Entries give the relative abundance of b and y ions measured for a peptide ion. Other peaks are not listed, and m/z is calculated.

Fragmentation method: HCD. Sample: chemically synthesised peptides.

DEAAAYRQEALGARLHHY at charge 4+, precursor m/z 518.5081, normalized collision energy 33
609.652; 999 [y16^3+]
245.077; 773 [b2]
585.973; 546 [y15^3+]
319.140; 340 [y2]
562.294; 330 [y14^3+]
538.615; 206 [y13^3+]
316.114; 165 [b3]
182.081; 134 [y1]
519.286; 124 [y9^2+]
484.260; 82 [y12^3+]
539.278; 62 [b15^3+]
853.443; 51 [y7]
483.767; 31 [y8^2+]
842.937; 31 [y14^2+]
387.151; 21 [b4]
427.225; 21 [y7^2+]
456.199; 21 [y3]
583.807; 21 [y10^2+]
647.836; 21 [y11^2+]
652.666; 21 [y17^3+]
807.418; 21 [y13^2+]
878.456; 21 [y15^2+]
725.887; 10 [y12^2+]
966.527; 10 [y8]

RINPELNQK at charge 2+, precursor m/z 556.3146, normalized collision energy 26
610.331; 999 [b5]
723.415; 899 [b6]
837.458; 849 [b7]
965.516; 849 [b8]
384.235; 500 [b3]
147.113; 440 [y1]
389.214; 210 [y3]
502.298; 200 [y4]
275.171; 170 [y2]
483.262; 150 [b8^2+]
728.394; 150 [y6]
419.233; 130 [b7^2+]
362.211; 100 [b6^2+]
481.288; 70 [b4]

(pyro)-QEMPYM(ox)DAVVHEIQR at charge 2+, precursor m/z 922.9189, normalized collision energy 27
737.361; 999 [y12^2+]
682.363; 659 [y5]
781.432; 549 [y6]
951.537; 320 [y8]
1066.564; 310 [y9]
545.304; 300 [y4]
880.500; 260 [y7]
416.262; 240 [y3]
802.882; 180 [y13^2+]
175.119; 170 [y1]
1213.599; 160 [y10]
303.178; 130 [y2]
965.338; 120 [b8]
607.303; 110 [y10^2+]
469.175; 100 [b4]
632.238; 100 [b5]
894.301; 80 [b7]
1376.663; 70 [y11]
1300.534; 60 [b11]
688.835; 50 [y11^2+]
1473.715; 50 [y12]
372.122; 40 [b3]

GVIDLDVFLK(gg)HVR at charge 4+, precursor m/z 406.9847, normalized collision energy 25
678.375; 999 [y10^2+]
620.862; 639 [y9^2+]
457.272; 599 [y6^2+]
564.320; 490 [y8^2+]
506.806; 330 [y7^2+]
653.384; 220 [y4]
157.097; 190 [b2]
411.246; 190 [y3]
383.738; 180 [y5^2+]
913.537; 150 [y6]
490.281; 120 [y11^3+]
766.468; 110 [y5]
175.119; 80 [y1]
274.187; 80 [y2]
327.196; 60 [y4^2+]
385.208; 60 [b4]
613.319; 60 [b6]
338.207; 40 [y7^3+]
498.292; 40 [b5]
270.181; 30 [b3]
484.273; 20 [b12^3+]

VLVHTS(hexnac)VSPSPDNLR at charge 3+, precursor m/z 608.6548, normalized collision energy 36
798.410; 999 [y7]
885.442; 779 [y8]
614.326; 629 [y5]
402.246; 559 [y3]
213.160; 420 [b2]
449.287; 360 [b4]
984.511; 280 [y9]
550.335; 270 [b5]
701.358; 210 [y6]
307.666; 180 [y5^2+]
175.119; 160 [y1]
517.273; 100 [y4]
399.709; 70 [y7^2+]
637.815; 60 [y10^2+]
288.203; 40 [y2]
312.228; 40 [b3]

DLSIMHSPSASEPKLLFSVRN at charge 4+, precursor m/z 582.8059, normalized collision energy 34
229.118; 999 [b2]
700.702; 939 [y19^3+]
537.327; 689 [y9^2+]
772.925; 559 [y14^2+]
816.441; 559 [y15^2+]
622.331; 549 [y5]
735.415; 450 [y6]
590.316; 410 [y16^3+]
848.499; 350 [y7]
475.262; 340 [y4]
633.996; 280 [y17^3+]
133.061; 260 [y1]
884.971; 210 [y16^2+]
316.150; 190 [b3]
1073.647; 170 [y9]
724.399; 130 [y13^2+]
950.491; 120 [y17^2+]
671.691; 110 [y18^3+]
645.364; 100 [y11^2+]
388.230; 90 [y3]
680.883; 90 [y12^2+]
488.801; 70 [y8^2+]
515.619; 70 [y14^3+]
289.162; 60 [y2]
976.594; 60 [y8]
311.669; 30 [y5^2+]
697.334; 30 [b6]
784.366; 30 [b7]
429.234; 10 [b4]
544.630; 10 [y15^3+]
601.848; 10 [y10^2+]
797.401; 10 [b15^2+]

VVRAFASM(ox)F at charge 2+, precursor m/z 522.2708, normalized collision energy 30
644.388; 999 [b6]
731.420; 945 [b7]
878.455; 739 [b8]
166.086; 652 [y1]
313.122; 445 [y2]
573.351; 434 [b5]
355.245; 185 [b3]
400.154; 174 [y3]
845.397; 174 [y7]
426.282; 109 [b4]
199.144; 98 [b2]
366.214; 87 [b7^2+]
439.731; 76 [b8^2+]
322.698; 54 [b6^2+]
471.191; 43 [y4]
944.466; 43 [y8]
287.179; 33 [b5^2+]

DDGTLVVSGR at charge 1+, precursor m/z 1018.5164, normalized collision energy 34
788.462; 999 [y8]
903.489; 420 [y9]
175.119; 160 [y1]
601.283; 160 [b6]
389.130; 150 [b4]
502.214; 150 [b5]
319.172; 60 [y3]
418.241; 60 [y4]
232.140; 40 [y2]
517.309; 30 [y5]
630.393; 30 [y6]
700.351; 30 [b7]
288.083; 20 [b3]
731.441; 10 [y7]
787.383; 10 [b8]